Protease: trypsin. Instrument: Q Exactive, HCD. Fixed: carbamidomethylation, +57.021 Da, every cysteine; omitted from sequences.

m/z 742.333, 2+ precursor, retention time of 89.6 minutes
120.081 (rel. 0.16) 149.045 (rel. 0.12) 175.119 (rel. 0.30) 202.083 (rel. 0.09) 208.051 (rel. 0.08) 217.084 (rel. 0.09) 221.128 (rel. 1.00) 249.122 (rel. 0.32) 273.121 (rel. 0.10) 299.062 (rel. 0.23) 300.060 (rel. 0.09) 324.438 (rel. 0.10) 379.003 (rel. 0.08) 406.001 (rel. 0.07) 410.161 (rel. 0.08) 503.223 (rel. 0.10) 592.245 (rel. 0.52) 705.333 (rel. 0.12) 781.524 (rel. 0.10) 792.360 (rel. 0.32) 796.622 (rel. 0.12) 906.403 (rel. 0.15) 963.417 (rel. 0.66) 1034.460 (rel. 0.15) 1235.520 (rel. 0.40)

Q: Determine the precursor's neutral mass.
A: 1482.651 Da. Working: subtract the proton mass 1.00728 from the m/z, then multiply by 2.

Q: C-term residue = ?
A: R, that is, arginine.

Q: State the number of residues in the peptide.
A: Number of residues: 14.

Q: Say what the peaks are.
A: 120.081 imm F | 175.119 y1 | 221.128 a2 | 249.122 b2 | 503.223 b5-H2O | 592.245 y5 | 705.333 y6 | 792.360 y7 | 906.403 y8 | 963.417 y9 | 1034.460 y10 | 1235.520 y12

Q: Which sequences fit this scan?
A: TFSNAGNSLGCAER 99%